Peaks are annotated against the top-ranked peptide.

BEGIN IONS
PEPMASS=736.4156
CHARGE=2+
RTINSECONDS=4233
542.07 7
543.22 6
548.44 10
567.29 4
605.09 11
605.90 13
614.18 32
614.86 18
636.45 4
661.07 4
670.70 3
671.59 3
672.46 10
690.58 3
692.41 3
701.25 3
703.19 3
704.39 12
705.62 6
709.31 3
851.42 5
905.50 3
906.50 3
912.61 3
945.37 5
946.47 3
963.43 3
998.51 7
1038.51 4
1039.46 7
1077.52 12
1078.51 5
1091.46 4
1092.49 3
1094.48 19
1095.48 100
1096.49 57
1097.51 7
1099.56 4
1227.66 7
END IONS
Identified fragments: 567.29 y5, 704.39 y6 +H, 851.42 y7 +F, 998.51 y8 +F, 1095.48 y9 +P, 548.44 y9++, 1227.66 y10 +K(+4.03), 614.18 y10++, 905.50 b7, 1077.52 y9-H2O, 1096.49 y9 13C
Potential peptides:
- MIK(+4.03)PFFHSLSEK(+4.03), probability 99%
Mods: a SILAC label on K3 and a SILAC label on K12
Chemical formula: C69H98[2H]8N16O17S
Error: +1.5 ppm
Bond coverage: 6 of 11
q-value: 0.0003
Protein: Thioredoxin (TXN, P10599)
Stretches of unproven order: M1-I2, S8-K12

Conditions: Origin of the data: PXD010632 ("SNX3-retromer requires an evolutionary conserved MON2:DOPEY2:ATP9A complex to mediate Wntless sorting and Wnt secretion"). Organism of origin: Homo sapiens. Recorded for this sample: strain: RPE-1; material: cell lysate; extract: GFP nanotrap immunoprecipitation; silac channels: GFP (light), GFP-SNX3 (medium), GFP-SNX12 (heavy). Proteins were cut into peptides with trypsin. Spectra were acquired by CID fragmentation; the instrument was LTQ Orbitrap Velos. Low-resolution MS/MS; allow 0.5 m/z on fragment masses.